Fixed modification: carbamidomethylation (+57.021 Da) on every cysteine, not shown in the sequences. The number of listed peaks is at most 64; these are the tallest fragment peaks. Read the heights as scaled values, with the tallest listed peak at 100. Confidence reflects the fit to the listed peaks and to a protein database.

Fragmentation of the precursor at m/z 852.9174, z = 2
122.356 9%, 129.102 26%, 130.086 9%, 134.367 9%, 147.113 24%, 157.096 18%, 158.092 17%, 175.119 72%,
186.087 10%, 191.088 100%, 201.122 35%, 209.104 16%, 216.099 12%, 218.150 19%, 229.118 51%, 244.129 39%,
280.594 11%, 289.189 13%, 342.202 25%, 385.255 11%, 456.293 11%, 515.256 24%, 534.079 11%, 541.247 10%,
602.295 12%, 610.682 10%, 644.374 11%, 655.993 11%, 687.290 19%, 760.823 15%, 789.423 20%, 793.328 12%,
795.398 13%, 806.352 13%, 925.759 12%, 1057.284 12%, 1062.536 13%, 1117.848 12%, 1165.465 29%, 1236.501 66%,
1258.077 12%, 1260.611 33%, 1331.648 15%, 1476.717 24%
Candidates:
1. DLLEGDKKADSEDAAK (confidence 0.99)
Calculated monoisotopic mass: 1703.8214 Da
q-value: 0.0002
Protein: Small ribosomal subunit protein uS2 (rpsB, A0ABY3Z2H7)
Residues: 253-268
Measured neutral mass: 1703.820 Da
Stretches of unproven order: E4-D6, A9-D13
Ion assignments:
129.10  y1-H2O
130.09  y1-NH3
147.11  y1
201.12  a2
218.15  y2
229.12  b2
289.19  y3
342.20  b3
795.40  y15++
806.35  y8
1062.54  y10
1476.72  y14

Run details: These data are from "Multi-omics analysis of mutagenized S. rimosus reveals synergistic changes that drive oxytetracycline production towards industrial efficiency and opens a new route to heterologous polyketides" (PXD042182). The biological material was derived from Streptomyces rimosus subsp. rimosus. Proteins were cut into peptides with trypsin. For these measurements the instrument was Q Exactive HF. Note that fragments of known charge are reported as if singly charged.